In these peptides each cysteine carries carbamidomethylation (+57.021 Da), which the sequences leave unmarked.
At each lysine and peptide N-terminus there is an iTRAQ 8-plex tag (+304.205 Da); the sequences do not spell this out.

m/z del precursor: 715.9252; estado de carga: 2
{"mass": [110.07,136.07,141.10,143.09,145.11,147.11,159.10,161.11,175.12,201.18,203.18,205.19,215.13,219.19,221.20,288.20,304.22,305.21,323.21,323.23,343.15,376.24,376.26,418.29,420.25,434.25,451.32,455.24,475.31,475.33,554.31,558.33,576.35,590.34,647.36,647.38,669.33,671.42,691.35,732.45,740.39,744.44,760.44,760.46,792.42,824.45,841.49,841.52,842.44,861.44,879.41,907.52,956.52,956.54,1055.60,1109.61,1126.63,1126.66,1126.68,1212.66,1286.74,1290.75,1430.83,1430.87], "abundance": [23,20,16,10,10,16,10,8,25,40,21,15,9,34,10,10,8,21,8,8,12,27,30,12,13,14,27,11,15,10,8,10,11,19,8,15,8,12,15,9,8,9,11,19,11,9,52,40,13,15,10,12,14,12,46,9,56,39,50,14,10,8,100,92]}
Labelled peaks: 175.12 y(1) +R, 288.20 y(2) +L, 841.49 y(7), 956.54 y(8) +D, 1055.60 y(9) +V, 376.26 b(1) +A, 475.33 b(2) +V, 590.34 b(3) +D, 647.36 b(4) +G, 760.46 b(5) +I, 907.52 b(6) +F, 732.45 a(5), 1430.83 p, 455.24 int. GIFH, 110.07 Imm-H
Rank 1: AVDGIFHVLR, near certain, 99%
Modified residues: only the fixed ones; Matched intensity: 30%; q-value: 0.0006; Protein match: Obg-like ATPase 1 (Ahy_B04g069871, A0A444ZDX5); Position in protein: 118-127; Organism: Arachis hypogaea; Precursor neutral mass: 1429.836 Da; Stretches of unproven order: H7-V8

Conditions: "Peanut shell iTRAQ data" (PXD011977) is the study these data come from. Derived from Arachis hypogaea. Enzyme: trypsin. Measurements were performed with TripleTOF 5600 as the instrument.